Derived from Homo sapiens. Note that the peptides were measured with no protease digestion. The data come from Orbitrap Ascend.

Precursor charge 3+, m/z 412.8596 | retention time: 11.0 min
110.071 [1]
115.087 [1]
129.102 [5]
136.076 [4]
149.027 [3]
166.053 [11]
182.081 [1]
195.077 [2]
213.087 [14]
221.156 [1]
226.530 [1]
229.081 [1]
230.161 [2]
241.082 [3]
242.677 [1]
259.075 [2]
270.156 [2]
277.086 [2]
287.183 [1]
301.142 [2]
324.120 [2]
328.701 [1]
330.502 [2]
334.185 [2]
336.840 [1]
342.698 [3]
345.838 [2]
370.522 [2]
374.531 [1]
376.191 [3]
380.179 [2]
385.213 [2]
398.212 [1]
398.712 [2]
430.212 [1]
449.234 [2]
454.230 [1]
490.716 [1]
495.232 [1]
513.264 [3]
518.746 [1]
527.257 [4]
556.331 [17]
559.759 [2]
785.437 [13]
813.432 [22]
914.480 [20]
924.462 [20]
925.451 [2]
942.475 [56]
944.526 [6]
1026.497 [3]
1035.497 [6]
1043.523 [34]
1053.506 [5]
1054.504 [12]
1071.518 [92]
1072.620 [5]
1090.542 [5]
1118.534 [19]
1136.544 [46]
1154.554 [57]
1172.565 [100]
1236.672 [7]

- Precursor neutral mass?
  The calculation (m/z − 1.00728) × 3 returns 1235.557 Da.

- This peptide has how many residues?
  It has 9 residues.

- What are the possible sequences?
  RKRDQEEEM[Oxidation]
Confidence: 0.99

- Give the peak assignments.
  - y_1+, 166.05
- b_3++, 221.16
- b_4-NH3++, 270.16
- y_2-H2O+, 277.09
- b_5-NH3++, 334.19
- b_5++, 342.70
- b_6-H2O++, 398.21
- b_8-H2O++, 527.26
- b_4+, 556.33
- a_6+, 785.44
- b_6+, 813.43
- a_7+, 914.48
- b_7-H2O+, 924.46
- b_7-NH3+, 925.45
- b_7+, 942.48
- a_8+, 1043.52
- b_8-H2O+, 1053.51
- b_8+, 1071.52

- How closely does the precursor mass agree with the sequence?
  That is an error of +0.4 ppm, since the calculated m/z is 412.8594.

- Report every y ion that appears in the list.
  y1.